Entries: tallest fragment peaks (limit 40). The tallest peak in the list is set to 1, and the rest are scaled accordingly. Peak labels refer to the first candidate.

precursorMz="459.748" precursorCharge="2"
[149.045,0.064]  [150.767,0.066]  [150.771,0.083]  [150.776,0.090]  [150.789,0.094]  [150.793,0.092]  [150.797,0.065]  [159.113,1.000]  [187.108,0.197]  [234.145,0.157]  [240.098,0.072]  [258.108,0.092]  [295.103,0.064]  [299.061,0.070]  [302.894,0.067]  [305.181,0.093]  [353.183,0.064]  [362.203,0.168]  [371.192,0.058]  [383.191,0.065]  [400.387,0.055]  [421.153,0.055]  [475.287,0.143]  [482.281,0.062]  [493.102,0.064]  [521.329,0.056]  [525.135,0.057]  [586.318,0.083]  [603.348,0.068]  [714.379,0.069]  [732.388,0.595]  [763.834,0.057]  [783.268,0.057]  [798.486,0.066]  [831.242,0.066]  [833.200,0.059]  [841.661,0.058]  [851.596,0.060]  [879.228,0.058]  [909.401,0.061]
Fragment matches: 234.145 -> y2; 305.181 -> y3; 362.203 -> y4; 475.287 -> y5; 603.348 -> y6; 732.388 -> y7; 187.108 -> b2; 586.318 -> y6-17; 714.379 -> y7-18; 159.113 -> a2; 240.098 -> EQ-18 internal; 258.108 -> EQ internal; 353.183 -> EQL-18 internal; 371.192 -> EQL internal
Interpretation: SVEQLGASK
Confidence in the match: near certain
Competing matches: nothing close
Modified residues: none
Chemical formula: C38H67N11O15
Monoisotopic mass: 917.4818 Da
Bond coverage: 6 of 8
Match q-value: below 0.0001
Protein match: Prefoldin subunit 5 (CHLRE_12g523150v5, A0A2K3D482)
Residues: 52-60
Species: Chlamydomonas reinhardtii
Observed mass: 917.481 Da
Stretches of unproven order: S1-V2, S8-K9

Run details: The biological source of the sample is Chlamydomonas reinhardtii. Sample conditions: material: soluble secretome of mating gametes; extract: SDS-PAGE gel slice, tryptic digest. Peptides were produced with trypsin as the protease. The instrument in this experiment was Orbitrap Fusion.